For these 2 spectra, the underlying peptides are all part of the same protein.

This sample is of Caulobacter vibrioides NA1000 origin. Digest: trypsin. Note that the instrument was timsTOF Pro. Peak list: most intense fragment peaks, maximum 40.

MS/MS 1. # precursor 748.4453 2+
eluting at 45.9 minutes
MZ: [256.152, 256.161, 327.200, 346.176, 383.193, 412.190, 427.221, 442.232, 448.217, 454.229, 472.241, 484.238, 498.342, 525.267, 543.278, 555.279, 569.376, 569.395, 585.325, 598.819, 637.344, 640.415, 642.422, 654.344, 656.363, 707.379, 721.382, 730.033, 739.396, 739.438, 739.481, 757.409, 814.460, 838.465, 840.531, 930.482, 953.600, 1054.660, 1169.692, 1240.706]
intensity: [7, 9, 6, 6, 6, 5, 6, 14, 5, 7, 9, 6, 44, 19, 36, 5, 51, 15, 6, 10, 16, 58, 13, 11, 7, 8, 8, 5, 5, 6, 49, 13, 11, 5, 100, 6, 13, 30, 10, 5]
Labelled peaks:
  498.342 y4
  569.376 y5
  640.415 y6
  739.481 y7
  840.531 y8
  953.600 y9
  1054.660 y10
  1169.692 y11
  256.161 b3
  327.200 b4
  442.232 b5
  543.278 b6
  656.363 b7
  757.409 b8
  525.267 b6-H2O
  739.396 b8-H2O
  838.465 b9-H2O
  739.438 precursor-H2O^2+
Assignment: ALAADTITVAAPILR (prob. 99%)

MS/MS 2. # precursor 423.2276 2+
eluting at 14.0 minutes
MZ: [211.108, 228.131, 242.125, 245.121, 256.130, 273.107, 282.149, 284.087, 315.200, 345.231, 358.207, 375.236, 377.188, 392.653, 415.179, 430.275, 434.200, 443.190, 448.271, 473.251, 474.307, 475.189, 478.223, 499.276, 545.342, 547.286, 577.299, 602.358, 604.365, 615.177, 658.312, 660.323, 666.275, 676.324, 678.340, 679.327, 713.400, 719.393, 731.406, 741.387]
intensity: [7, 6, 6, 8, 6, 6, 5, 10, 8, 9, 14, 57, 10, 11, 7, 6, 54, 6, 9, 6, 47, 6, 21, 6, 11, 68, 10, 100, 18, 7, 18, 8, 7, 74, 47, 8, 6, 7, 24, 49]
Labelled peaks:
  375.236 y3
  474.307 y4
  545.342 y5
  602.358 y6
  731.406 y7
  358.207 y3-NH3
  713.400 y7-H2O
  284.087 b3-NH3
Assignment: NEGAVLSR (prob. 99%)

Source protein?
DUF2336 domain-containing protein (CCNA_02720, A0A0H3CBC6).

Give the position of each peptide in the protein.
ALAADTITVAAPILR (81-95), NEGAVLSR (149-156).

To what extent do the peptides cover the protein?
They cover 6% of the protein, 23 of its 362 residues.